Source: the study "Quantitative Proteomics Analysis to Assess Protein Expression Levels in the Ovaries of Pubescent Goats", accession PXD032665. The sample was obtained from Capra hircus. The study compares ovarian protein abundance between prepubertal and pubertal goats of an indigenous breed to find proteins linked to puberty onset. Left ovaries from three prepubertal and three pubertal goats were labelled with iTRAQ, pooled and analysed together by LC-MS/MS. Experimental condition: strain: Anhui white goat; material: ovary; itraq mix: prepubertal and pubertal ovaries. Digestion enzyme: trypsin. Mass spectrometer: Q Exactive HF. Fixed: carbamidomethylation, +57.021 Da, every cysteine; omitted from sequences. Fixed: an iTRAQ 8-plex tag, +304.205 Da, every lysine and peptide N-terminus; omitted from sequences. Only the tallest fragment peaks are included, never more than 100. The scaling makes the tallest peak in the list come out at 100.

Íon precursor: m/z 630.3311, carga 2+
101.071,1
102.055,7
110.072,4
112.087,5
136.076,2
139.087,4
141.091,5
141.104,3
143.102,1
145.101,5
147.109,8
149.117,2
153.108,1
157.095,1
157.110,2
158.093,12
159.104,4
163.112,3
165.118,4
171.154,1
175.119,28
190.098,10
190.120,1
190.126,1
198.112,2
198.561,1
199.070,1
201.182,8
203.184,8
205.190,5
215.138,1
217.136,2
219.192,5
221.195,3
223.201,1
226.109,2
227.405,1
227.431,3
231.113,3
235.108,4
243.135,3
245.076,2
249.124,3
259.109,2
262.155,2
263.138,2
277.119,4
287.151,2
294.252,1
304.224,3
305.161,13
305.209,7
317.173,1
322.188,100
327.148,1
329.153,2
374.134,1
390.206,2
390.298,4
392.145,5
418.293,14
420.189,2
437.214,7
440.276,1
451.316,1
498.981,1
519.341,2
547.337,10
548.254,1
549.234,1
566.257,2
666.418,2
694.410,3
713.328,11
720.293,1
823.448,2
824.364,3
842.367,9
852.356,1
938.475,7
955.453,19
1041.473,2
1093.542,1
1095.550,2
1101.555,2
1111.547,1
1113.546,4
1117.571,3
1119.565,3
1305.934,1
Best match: IEFEDFR (99%)
Elemental formula: C51[13C]7H86N13[15N]O17 | Theoretical neutral mass: 1258.6501 Da | Mass error: -1.9 ppm | Cleavages seen: 6 of 6
Fragment annotation:
322.188: y2
175.119: y1
418.293: b1
305.161: y2-NH3
158.093: y1-NH3
713.328: y5
547.337: b2
842.367: y6
102.055: immonium E
938.475: b5
437.214: y3
392.145: FED internal
112.087: immonium R-NH3
390.298: a1
277.119: EF internal
694.410: b3
249.124: EF-CO internal
824.364: y6-H2O
259.109: EF-H2O internal
823.448: b4
420.189: y3-NH3
245.076: ED internal
666.418: a3
566.257: y4
519.341: a2
157.110: y1-H2O
374.134: FED-H2O internal
549.234: y4-NH3